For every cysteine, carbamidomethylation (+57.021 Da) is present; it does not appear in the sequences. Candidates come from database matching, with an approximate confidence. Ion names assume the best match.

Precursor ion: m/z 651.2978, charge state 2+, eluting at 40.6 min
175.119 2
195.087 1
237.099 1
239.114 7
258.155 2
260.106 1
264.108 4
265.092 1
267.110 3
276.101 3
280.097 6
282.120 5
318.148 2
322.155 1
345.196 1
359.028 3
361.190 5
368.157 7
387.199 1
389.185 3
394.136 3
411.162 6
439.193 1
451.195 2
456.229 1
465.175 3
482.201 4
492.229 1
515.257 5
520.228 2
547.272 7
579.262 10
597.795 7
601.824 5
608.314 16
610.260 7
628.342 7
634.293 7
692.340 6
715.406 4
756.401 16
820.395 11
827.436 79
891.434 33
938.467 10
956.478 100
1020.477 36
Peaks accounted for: y1 +R = 175.119 | y2 +M(ox) = 322.155 | y3 +E = 451.195 | y4 +Q = 579.262 | y5 +I = 692.340 | y6 +Q = 820.395 | y7 +A = 891.434 | y8 +E = 1020.477 | b2 +(carb)-TH = 282.120 | b3 +E = 411.162 | b4 +A = 482.201 | b5 +Q = 610.260 | y2-CH4SO = 258.155 | y3-CH4SO = 387.199 | y4-CH4SO = 515.257 | y5-CH4SO = 628.342 | y6-CH4SO = 756.401 | y7-CH4SO = 827.436 | y8-CH4SO = 956.478 | b2-H2O = 264.108
Matches:
1. (carb)-THEAQIQEM(ox)R (probable)
Mods: carbamylation on the N-terminus and oxidation on M9
Molecular formula: C51H84N18O20S
Theoretical neutral mass: 1300.5830 Da
Share of listed intensity explained: 75%
Backbone bonds with an ion: 8 of 9
Residues whose order the peaks leave open: T1-H2

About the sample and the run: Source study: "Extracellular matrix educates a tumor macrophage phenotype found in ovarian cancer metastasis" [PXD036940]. Organism(s): Homo sapiens. The study asks whether the tumor extracellular matrix directly educates tumor-associated macrophage phenotypes in ovarian cancer omental metastasis. Patient metastatic tissues were decellularized, and their ECM composition was profiled by ECM-focused proteomics; these profiles were grouped into ECM composition groups and related to disease score and immune cell counts. Monocytes were then cultured on the decellularized tissues. Cleavage enzyme: trypsin. MS/MS acquired on Q Exactive.